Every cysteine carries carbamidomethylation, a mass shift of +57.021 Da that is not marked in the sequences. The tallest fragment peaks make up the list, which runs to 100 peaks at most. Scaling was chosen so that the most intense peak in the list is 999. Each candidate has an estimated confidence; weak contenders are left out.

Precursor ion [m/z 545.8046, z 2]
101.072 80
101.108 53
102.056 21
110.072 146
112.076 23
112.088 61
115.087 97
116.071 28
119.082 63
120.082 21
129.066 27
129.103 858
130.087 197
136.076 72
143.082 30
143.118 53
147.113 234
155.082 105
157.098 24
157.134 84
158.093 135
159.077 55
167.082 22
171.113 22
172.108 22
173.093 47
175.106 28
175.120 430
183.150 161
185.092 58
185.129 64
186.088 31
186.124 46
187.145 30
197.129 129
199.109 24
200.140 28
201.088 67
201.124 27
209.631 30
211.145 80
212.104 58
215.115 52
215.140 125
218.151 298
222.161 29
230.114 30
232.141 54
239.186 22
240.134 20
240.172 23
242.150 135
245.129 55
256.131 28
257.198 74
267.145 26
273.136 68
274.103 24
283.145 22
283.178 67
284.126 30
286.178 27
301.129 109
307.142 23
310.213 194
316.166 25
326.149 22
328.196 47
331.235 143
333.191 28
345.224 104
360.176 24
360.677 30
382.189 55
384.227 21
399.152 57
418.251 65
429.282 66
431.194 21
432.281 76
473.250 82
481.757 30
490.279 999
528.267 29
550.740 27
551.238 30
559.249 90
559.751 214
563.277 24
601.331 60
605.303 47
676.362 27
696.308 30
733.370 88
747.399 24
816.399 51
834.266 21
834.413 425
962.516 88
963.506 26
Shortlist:
* KKTQDPFAR 99%
Calculated monoisotopic mass: 1089.5931 Da | Share of listed intensity explained: 33% | Bonds covered: 6 of 8 | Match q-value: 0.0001 | Precursor neutral mass: 1089.595 Da
Identified fragments: 101.072 (imm. Q); 101.108 (a1); 112.088 (imm. R-NH3); 120.082 (imm. F); 158.093 (y1-NH3); 175.120 (y1); 239.186 (b2-H2O); 240.172 (b2-NH3); 257.198 (b2); 316.166 (int(PFA)); 431.194 (int(DPFA)); 473.250 (y4-NH3); 481.757 (y8++); 490.279 (y4); 601.331 (b5); 605.303 (y5); 733.370 (y6); 816.399 (y7-H2O); 834.413 (y7); 962.516 (y8)

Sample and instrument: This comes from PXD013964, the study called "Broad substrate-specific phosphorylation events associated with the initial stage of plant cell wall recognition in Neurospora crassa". Taxonomy: Neurospora crassa. Experimental condition: strain: FGSC 2489; genotype: wild type; medium: Vogel's salts, pre-grown on 2% sucrose; treatment: D-xylose; dose: 2 mM; time: 2 minute. Enzymatic digestion was performed using trypsin. The peptides were measured on Q Exactive.